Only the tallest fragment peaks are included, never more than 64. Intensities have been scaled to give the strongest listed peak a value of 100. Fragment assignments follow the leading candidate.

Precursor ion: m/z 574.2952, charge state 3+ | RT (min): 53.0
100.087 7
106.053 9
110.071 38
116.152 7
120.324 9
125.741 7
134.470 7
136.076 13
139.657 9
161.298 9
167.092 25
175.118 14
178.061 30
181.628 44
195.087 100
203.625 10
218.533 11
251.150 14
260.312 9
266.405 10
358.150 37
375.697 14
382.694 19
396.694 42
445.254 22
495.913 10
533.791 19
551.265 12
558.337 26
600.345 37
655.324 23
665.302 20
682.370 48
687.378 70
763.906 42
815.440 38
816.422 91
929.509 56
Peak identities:
  175.12 y1
  600.35 y5
  687.38 y6
  816.42 y7
  929.51 y8
  533.79 y9++
  682.37 y12++
  763.91 y13++
  195.09 b2
  358.15 b3
  655.32 b6
  396.69 b7++
  167.09 a2
  251.15 internal LH
  110.07 H immonium
  136.08 Y immonium
Sequence: GHYPSLHLESPTQVR 0.99
Theoretical neutral mass: 1719.8693 Da
Mass error: -3.2 ppm
Share of listed intensity explained: 66%
Backbone bonds with an ion: 8 of 14
Order not shown by the fragments: G1-H2, P4-L6, P11-V14

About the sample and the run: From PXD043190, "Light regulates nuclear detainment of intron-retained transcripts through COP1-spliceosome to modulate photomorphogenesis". The sample material stems from Arabidopsis thaliana. Experimental condition: genotype: DCS2 overexpression (YFP tag); treatment: immunoprecipitation bait DCS2 (YFP tag). The proteins had been digested by trypsin. MS2 spectra: HCD, acquired on Orbitrap Fusion.